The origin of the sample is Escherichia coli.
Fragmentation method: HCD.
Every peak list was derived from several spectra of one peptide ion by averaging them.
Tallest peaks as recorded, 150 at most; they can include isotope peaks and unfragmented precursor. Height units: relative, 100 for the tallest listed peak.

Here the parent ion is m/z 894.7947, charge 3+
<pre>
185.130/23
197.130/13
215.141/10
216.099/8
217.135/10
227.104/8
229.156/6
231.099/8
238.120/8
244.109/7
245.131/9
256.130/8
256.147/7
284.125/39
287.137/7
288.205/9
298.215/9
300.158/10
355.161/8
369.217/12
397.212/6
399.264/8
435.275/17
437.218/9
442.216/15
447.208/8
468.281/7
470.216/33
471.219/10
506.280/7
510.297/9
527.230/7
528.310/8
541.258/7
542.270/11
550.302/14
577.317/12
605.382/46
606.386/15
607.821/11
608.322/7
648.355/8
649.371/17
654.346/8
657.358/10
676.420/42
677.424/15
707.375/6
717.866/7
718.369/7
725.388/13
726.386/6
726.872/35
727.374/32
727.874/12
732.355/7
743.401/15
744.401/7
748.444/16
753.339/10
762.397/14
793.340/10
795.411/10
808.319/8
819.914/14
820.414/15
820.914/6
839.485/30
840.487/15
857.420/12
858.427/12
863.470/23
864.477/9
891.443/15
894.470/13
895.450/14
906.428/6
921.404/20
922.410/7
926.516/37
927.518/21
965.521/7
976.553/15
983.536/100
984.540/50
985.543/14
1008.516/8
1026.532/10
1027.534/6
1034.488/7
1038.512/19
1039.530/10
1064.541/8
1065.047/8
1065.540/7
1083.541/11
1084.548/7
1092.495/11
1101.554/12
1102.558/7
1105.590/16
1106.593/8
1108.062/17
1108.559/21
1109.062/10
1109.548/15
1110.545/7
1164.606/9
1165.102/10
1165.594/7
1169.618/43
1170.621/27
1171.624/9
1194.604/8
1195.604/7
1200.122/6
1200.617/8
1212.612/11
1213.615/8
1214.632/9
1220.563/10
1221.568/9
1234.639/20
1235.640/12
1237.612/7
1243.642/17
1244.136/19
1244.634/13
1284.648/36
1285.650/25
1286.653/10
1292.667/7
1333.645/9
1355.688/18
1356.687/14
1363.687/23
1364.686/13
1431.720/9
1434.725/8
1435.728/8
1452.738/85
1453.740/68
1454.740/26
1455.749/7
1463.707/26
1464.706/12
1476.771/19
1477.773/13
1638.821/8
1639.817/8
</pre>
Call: VPSALSYTMQKLEEELDVVLFDR
Probability correct: 0.99
Theoretical neutral mass: 2681.3622 Da
Bond coverage: 15 of 22
Order not fixed by the main ion series: V1-P2, Y7-K11, F21-R23
Fragment annotation: 437.218 -> y(3) +FDR; 550.302 -> y(4) +L; 649.371 -> y(5) +V; 748.444 -> y(6) +V; 863.470 -> y(7) +D; 976.553 -> y(8) +L; 1105.590 -> y(9) +E; 1234.639 -> y(10) +E; 1363.687 -> y(11) +E; 1476.771 -> y(12) +L; 1064.541 -> y(17)^2+; 1108.062 -> y(18)^2+ +S; 1164.606 -> y(19)^2+ +L; 1200.122 -> y(20)^2+ +A; 1243.642 -> y(21)^2+ +S; 197.130 -> b(2) +VP; 468.281 -> b(5) +SAL; 1431.720 -> b(13)-17; 1008.516 -> b(18)-18^2+; 864.477 -> y(7) isotope; 1065.047 -> y(17)^2+ isotope; 1065.540 -> y(17)^2+ 2nd isotope; 1106.593 -> y(9) isotope; 1108.559 -> y(18)^2+ isotope; 1109.062 -> y(18)^2+ 2nd isotope; 1109.548 -> y(18)^2+ 3rd isotope; 1165.102 -> y(19)^2+ isotope; 1165.594 -> y(19)^2+ 2nd isotope; 1200.617 -> y(20)^2+ isotope; 1235.640 -> y(10) isotope; 1244.136 -> y(21)^2+ isotope; 1244.634 -> y(21)^2+ 2nd isotope; 1364.686 -> y(11) isotope; 1477.773 -> y(12) isotope